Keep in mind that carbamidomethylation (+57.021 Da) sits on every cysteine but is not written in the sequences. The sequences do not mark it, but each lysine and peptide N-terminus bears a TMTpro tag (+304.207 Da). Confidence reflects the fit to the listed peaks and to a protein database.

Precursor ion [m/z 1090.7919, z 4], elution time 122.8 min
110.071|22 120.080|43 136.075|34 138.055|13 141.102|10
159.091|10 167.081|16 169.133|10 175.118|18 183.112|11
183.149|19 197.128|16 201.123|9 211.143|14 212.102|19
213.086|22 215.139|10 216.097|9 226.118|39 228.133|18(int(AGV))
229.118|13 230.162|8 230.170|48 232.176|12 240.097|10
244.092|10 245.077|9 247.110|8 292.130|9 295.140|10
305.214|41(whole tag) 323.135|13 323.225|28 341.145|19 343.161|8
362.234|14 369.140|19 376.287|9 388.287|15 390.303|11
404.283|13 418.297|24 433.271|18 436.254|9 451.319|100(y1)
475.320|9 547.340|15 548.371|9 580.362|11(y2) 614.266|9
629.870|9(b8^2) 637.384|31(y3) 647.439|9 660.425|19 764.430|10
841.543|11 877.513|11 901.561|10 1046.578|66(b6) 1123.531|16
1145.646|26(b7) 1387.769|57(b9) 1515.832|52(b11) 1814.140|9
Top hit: RDELVEVIEAGVEVINNPDEDDAQEDEEGPLGEK
How sure: uncertain, 60%
Also possible: n/a
Observed mass: 4359.138 Da

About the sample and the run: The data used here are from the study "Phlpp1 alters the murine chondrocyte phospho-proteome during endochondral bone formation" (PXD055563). Organism: Mus musculus. Sample details: material: chondrocytes; extract: total protein (unenriched); fraction: 10. Proteins were proteolysed with trypsin. The instrument in this experiment was Orbitrap Fusion Lumos.